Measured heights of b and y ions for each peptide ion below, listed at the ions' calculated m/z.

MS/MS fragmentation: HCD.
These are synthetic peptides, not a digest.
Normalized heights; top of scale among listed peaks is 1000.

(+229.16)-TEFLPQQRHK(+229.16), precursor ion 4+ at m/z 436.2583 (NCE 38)
<pre>
257.171: 10 y2++
331.218: 50 b1
341.540: 70 y6+++
376.276: 80 y1
399.251: 70 y4++
460.260: 540 b2
463.280: 140 y5++
511.806: 1000 y6++
513.335: 70 y2
568.349: 30 y7++
607.329: 370 b3
720.413: 30 b4
</pre>

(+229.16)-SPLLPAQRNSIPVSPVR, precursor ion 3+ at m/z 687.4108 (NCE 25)
<pre>
175.119: 929 y1
317.202: 1000 b1
327.700: 118 y6++
371.240: 118 y3
458.272: 106 y4
527.339: 212 b3
546.840: 247 b8++
562.830: 35 y10++
603.861: 118 b9++
640.423: 824 b4
647.377: 165 b10++
654.393: 729 y6
703.919: 577 b11++
710.905: 200 y13++
752.446: 47 b12++
767.477: 118 y7
801.980: 188 b13++
808.513: 82 b6
845.496: 247 b14++
854.509: 59 y8
872.515: 624 y16++
943.557: 212 b16++
968.552: 129 y9
</pre>

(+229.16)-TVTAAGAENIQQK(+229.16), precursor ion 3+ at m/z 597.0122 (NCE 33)
<pre>
252.671: 20 y2++
316.700: 40 y3++
331.218: 40 b1
373.242: 20 y4++
376.276: 790 y1
430.286: 110 b2
504.334: 860 y2
531.334: 120 b3
602.371: 370 b4
632.393: 1000 y3
673.408: 410 b5
730.430: 720 b6
745.477: 130 y4
801.467: 510 b7
859.520: 90 y5
930.509: 340 b8
988.562: 30 y6
1044.552: 430 b9
1157.636: 60 b10
</pre>

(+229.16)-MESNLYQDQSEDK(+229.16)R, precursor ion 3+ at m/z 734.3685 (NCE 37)
<pre>
175.119: 170 y1
266.692: 1000 y2++
324.206: 90 y3++
361.211: 140 b1
388.727: 10 y4++
432.243: 40 y5++
490.253: 180 b2
496.272: 480 y6++
532.377: 270 y2
553.786: 40 y7++
577.285: 100 b3
617.815: 30 y8++
647.404: 30 y3
691.328: 460 b4
699.347: 50 y9++
755.889: 40 y10++
804.412: 360 b5
812.910: 30 y11++
856.426: 80 y12++
863.478: 50 y5
920.947: 60 y13++
967.476: 130 b6
991.537: 50 y6
1013.993: 100 b13++
1095.534: 40 b7
1106.564: 50 y7
1210.561: 150 b8
1234.623: 40 y8
1338.620: 20 b9
1397.686: 40 y9
1554.694: 20 b11
1669.721: 50 b12
</pre>

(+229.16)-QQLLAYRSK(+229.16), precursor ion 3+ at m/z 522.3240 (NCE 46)
<pre>
310.208: 20 y3++
358.229: 430 b1
376.276: 200 y1
391.740: 10 y4++
427.258: 30 y5++
463.308: 460 y2
483.800: 30 y6++
486.287: 1000 b2
540.342: 40 y7++
551.832: 20 b7++
595.348: 10 b8++
599.371: 580 b3
619.409: 20 y3
712.456: 270 b4
782.472: 30 y4
783.493: 160 b5
853.509: 50 y5
946.556: 30 b6
966.593: 70 y6
1079.677: 40 y7
1207.736: 40 y8
</pre>

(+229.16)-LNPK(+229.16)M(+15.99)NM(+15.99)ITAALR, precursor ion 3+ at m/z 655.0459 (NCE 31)
<pre>
175.119: 1000 y1
343.254: 500 b1
456.308: 250 b4++
457.297: 500 b2
810.942: 250 y12++
838.467: 250 b11++
895.009: 250 b12++
</pre>

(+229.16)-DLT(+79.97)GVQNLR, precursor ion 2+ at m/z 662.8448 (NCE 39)
<pre>
175.119: 970 y1
288.203: 170 y2
345.197: 1000 b1
402.246: 140 y3
458.281: 280 b2
530.305: 140 y4
629.373: 80 y5
686.394: 620 y6
</pre>

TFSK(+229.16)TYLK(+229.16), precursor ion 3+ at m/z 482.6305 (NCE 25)
<pre>
245.184: 10 y2++
249.123: 160 b2
336.155: 20 b3
347.210: 50 b4++
376.276: 470 y1
397.734: 60 b5++
479.266: 80 b6++
489.360: 1000 y2
535.808: 30 b7++
555.868: 110 y5++
599.384: 800 y6++
652.423: 230 y3
693.413: 80 b4
753.471: 170 y4
794.461: 30 b5
</pre>

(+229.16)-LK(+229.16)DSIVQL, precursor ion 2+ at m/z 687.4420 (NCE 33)
<pre>
132.102: 10 y1
260.160: 90 y2
343.254: 30 b1
359.229: 30 y3
451.789: 180 b4++
472.313: 20 y4
508.331: 530 b5++
557.865: 840 b6++
621.895: 1000 b7++
700.512: 20 b2
815.539: 40 b3
902.571: 30 b4
1015.655: 100 b5
1031.630: 20 y7
1114.724: 140 b6
</pre>

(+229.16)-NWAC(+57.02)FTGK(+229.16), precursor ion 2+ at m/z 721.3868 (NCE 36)
<pre>
344.213: 1000 b1
376.276: 360 y1
433.297: 470 y2
530.292: 430 b2
534.345: 420 y3
601.330: 440 b3
681.413: 370 y4
761.360: 320 b4
841.444: 520 y5
908.429: 250 b5
912.481: 560 y6
1009.476: 130 b6
1066.498: 60 b7
1098.560: 480 y7
</pre>

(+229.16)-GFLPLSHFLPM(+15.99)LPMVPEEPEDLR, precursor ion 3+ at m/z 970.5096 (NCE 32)
<pre>
175.119: 40 y1
288.203: 400 y2
403.230: 30 y3
434.260: 30 b2
491.290: 830 b7++
547.344: 150 b3
564.824: 1000 b8++
621.366: 760 b9++
629.325: 170 y5
669.892: 70 b10++
743.410: 270 b11++
757.481: 130 b5
758.368: 60 y6
799.952: 170 b12++
834.902: 90 y14++
844.513: 370 b6
848.478: 20 b13++
913.999: 60 b14++
963.533: 80 b15++
981.572: 160 b7
984.463: 610 y8
1128.640: 220 b8
1214.572: 30 y10
1241.724: 390 b9
1311.625: 670 y11
1424.709: 70 y12
1571.744: 20 y13
1668.797: 250 y14
1781.881: 30 y15
</pre>

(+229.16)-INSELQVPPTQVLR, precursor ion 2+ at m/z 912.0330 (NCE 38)
<pre>
175.119: 440 y1
288.203: 70 y2
343.254: 500 b1
387.271: 60 y3
457.297: 240 b2
515.330: 50 y4
544.329: 160 b3
616.378: 20 y5
673.372: 550 b4
713.430: 100 y6
786.456: 350 b5
810.483: 1000 y7
909.552: 180 y8
914.514: 840 b6
1013.583: 470 b7
1037.610: 140 y9
1150.694: 180 y10
1279.737: 60 y11
1366.769: 70 y12
1480.812: 150 y13
</pre>